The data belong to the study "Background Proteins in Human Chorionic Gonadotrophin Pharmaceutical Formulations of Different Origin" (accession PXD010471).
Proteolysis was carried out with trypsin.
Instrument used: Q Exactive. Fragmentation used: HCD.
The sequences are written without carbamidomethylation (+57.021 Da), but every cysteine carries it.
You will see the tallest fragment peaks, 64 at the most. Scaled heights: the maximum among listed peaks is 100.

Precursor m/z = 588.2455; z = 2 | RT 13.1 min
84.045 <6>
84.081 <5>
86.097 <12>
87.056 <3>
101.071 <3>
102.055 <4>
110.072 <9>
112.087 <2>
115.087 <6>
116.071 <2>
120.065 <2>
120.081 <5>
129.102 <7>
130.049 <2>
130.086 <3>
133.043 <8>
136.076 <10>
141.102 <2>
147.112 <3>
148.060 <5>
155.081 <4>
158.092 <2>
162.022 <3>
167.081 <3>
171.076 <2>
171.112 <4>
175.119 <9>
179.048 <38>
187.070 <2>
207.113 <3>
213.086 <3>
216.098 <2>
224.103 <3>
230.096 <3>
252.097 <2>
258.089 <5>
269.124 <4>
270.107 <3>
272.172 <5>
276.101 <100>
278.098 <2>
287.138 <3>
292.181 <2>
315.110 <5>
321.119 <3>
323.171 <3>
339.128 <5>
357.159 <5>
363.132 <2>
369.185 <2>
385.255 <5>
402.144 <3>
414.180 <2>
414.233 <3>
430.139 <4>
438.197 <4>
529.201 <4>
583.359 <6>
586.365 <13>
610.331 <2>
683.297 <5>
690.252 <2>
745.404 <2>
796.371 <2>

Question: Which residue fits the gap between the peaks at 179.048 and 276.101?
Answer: With a residue mass of 97.053, proline (P) matches the gap of 97.053.

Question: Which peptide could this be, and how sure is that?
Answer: DGPCVINGSPC
Est. probability: 99%

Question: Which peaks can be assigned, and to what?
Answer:
276.10: y2
179.05: y1
86.10: imm L/I
133.04: imm C(cam)
315.11: int(GPC)
258.09: y2-H2O
357.16: int(PCV)
155.08: int(GP)
529.20: b5
430.14: b4
402.14: y4-H2O
87.06: imm N
270.11: b3
252.10: b3-H2O
363.13: y3
414.18: int(GPCV)

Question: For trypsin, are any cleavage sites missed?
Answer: Zero.